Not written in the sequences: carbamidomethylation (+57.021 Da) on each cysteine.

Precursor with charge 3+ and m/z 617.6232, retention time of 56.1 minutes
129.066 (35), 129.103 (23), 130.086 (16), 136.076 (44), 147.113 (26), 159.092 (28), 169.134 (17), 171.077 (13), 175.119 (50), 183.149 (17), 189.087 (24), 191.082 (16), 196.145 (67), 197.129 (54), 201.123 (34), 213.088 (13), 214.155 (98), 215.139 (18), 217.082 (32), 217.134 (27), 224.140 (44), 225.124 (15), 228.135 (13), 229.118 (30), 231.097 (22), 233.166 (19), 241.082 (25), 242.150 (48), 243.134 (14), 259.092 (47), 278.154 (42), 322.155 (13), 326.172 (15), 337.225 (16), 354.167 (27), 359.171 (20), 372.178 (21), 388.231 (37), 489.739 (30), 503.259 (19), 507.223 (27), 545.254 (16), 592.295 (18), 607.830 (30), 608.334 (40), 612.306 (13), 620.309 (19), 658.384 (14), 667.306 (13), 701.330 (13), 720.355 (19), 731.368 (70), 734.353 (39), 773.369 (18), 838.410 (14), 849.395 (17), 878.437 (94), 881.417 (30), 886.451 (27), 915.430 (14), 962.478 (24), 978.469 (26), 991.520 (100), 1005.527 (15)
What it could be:
1. EEIVEEGSPFNLNDMK (confident)
PTMs: none | Monoisotopic mass: 1849.8404 Da | Bond coverage: 9 of 15 | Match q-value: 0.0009 | Order not fixed by the main ion series: V4-S8, N13-D14
Peak annotations: y1-H2O 129.103, y1-NH3 130.086, y1 147.113, a2 231.097, b2-H2O 241.082, b2 259.092, y2 278.154, b3-H2O 354.167, internal PFN 359.171, b3 372.178, y8^2 489.739, y4 507.223, y5 620.309, internal PFNLND 701.330, y6 734.353, y7 881.417, y8 978.469

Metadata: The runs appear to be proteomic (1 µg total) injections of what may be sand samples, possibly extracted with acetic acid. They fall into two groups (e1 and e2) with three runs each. Protease: trypsin. MS/MS fragmentation: HCD.